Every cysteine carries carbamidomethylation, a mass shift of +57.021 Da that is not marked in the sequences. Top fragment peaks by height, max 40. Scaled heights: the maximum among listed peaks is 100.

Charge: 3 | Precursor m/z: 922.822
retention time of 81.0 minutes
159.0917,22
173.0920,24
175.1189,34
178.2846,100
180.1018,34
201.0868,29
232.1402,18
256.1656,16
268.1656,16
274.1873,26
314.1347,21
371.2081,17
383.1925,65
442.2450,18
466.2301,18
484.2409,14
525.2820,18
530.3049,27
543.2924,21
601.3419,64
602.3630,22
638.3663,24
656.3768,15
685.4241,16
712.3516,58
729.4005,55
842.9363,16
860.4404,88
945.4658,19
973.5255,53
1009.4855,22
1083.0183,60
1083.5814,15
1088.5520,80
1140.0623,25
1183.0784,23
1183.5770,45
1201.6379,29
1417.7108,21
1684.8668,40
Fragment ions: 159.0917 is immonium W | 175.1189 is y1 | 256.1656 is b3 | 268.1656 is internal IPG | 274.1873 is y2 | 314.1347 is internal TPD | 371.2081 is internal AWL | 383.1925 is internal PGLD | 442.2450 is b4 | 484.2409 is internal PGLDT | 530.3049 is y4 | 601.3419 is y5 | 638.3663 is b6-H2O | 656.3768 is b6 | 729.4005 is y6 | 842.9363 is y15²⁺ | 860.4404 is y7 | 973.5255 is y8 | 1088.5520 is y9 | 1201.6379 is y10 | 1417.7108 is y12 | 1684.8668 is y15
Assignment: IAAWLTPDTIPGLDTLDLMQAQQVR
How sure: 90%
Competing matches: IAAWTLPDTIPGLDTLDLMQAQQVR (5%)
The peaks leave doubt about the order of one residue pair.
Modifications: none
Elemental formula: C123H200N32O38S
Share of listed intensity explained: 57%
Cleavages seen: 14 of 24
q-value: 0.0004
Protein: o-succinylbenzoate synthase (menC, P58484)
Taxon: Escherichia coli
Order not fixed by the main ion series: I1-A3, L5-T6, P7-I10, P11-L13, D14-T15

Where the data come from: Organism: Escherichia coli. Anti-FLAG pulldown with TEV elution; sulfo-SDA crosslinking (50-1000 µM) with UV stimulation at 365 nm; LysC/trypsin digestion; Superdex peptide SEC fractionation; nanoLC on 50 cm EASY-Spray C18; Orbitrap Fusion Lumos DDA with HCD; xiSEARCH. Conditions of this sample: run type: fraction series; strain: K12; material: affinity pull-down eluate from cell lysate; genotype: SPA-tagged nusG; treatment: anti-FLAG pull-down, bait NusG; extract: sulfo-SDA crosslinked tryptic peptides, peptide size exclusion fraction; fraction: SEC fraction 06. Proteolysis was carried out with trypsin. Recorded on Orbitrap Fusion Lumos.